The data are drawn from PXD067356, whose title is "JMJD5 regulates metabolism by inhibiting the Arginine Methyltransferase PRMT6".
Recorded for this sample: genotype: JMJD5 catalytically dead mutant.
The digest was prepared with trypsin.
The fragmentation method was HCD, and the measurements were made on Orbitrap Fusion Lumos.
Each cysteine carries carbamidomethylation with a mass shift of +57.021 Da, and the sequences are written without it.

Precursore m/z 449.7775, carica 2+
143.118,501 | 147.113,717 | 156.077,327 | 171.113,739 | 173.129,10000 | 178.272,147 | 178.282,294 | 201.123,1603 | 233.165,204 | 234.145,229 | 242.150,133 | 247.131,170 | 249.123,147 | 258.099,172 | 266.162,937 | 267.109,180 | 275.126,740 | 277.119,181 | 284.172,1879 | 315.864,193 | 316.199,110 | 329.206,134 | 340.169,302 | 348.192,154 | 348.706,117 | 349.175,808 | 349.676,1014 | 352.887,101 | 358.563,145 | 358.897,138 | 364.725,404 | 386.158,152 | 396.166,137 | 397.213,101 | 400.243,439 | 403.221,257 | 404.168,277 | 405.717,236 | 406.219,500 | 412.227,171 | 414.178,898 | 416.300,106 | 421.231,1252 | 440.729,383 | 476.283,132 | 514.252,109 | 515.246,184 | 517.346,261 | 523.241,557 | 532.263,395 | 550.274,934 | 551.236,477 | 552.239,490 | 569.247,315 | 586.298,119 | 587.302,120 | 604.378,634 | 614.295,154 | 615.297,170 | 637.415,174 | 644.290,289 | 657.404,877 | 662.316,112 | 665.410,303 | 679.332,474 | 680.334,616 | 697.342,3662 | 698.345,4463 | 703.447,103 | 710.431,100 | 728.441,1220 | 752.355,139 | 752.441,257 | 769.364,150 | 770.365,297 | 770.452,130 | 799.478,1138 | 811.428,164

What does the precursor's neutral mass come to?
897.540 Da = 2 × (m/z − 1.00728).

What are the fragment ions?
147.113 -> y1 +K, 234.145 -> y2 +S, 657.404 -> y6, 329.206 -> y6++, 728.441 -> y7 +A, 364.725 -> y7++, 799.478 -> y8 +A, 400.243 -> y8++, 171.113 -> b2 +VA, 242.150 -> b3 +A, 665.410 -> b7, 752.441 -> b8 +S, 710.431 -> y7-H2O, 143.118 -> a2, 637.415 -> a7

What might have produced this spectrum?
VAAPRAVSK
Reliability: 0.99
Could also be: none found
Looks chimeric with: SLFEHHK, charge 2, m/z 449.23; its peaks: 201.123 -> b2, 284.172 -> y2, 348.192 -> b3, 421.231 -> y3, 550.274 -> y4, 614.295 -> b5, 697.342 -> y5